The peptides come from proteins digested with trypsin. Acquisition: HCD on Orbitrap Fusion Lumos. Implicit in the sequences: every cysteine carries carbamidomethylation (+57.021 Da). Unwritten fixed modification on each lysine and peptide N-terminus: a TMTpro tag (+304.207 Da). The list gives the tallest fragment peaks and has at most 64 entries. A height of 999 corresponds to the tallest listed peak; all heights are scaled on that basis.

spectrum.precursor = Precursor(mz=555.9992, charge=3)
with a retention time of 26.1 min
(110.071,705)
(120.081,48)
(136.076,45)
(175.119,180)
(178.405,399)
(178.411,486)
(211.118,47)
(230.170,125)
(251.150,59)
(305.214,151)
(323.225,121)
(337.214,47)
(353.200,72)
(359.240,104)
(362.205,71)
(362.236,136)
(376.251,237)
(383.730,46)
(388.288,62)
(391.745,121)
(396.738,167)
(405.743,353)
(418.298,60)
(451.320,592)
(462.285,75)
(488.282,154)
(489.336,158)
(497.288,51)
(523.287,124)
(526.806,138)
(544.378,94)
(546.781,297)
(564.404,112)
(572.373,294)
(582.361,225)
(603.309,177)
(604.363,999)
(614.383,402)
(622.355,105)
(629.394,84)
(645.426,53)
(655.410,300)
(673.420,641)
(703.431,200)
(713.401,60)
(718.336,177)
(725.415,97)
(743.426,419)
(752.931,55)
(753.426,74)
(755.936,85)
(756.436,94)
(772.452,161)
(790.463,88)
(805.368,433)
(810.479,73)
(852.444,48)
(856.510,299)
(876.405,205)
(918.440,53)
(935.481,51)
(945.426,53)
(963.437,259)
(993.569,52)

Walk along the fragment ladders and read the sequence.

With m/z 555.9992 and charge 3+, the precursor has a neutral mass of 1664.976 Da.

y series, read from the C-terminus, starting from water plus a proton (19.018):
y1 451.320: +432.302 = K(+304.21)
y2 614.383: +163.063 = Y
y3 743.426: +129.043 = E
y4 856.510: +113.084 = L/I
y5 993.569: +137.059 = H
Spacing between the final y ion and MH+: 672.41 = a gap of unknown composition

Here is the b series, read from the N-terminus and starting from a proton (1.007):
b1 362.236: +361.229 = G with the terminal +304.21
b3 572.373: +210.137 = a gap consistent with L/I + P
b4 673.420: +101.047 = T
b5 810.479: +137.059 = H

That gives G<gap 210.137>THLEYK; these steps do not settle the rest. Each L may be isoleucine.

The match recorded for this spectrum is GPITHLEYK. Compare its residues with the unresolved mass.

The gap of 210.137 is PI, calculated 210.137.
The whole peptide comes to 1664.975 Da, against 1664.976 measured.

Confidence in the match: 99%
Peaks accounted for: 110.071 [H immonium], 673.420 [b4], 451.320 [y1], 743.426 [y3], 614.383 [y2], 405.743 [b5 2+], 655.410 [b4-H2O], 856.510 [y4], 572.373 [b3], 396.738 [b5-H2O 2+], 488.282 [y5-H2O 2+], 305.214 [tag ion], 526.806 [b7 2+], 362.236 [b1], 725.415 [y3-H2O], 544.378 [a3], 462.285 [b6 2+], 810.479 [b5], 251.150 [HL internal], 645.426 [a4], 993.569 [y5], 497.288 [y5 2+], 136.076 [Y immonium]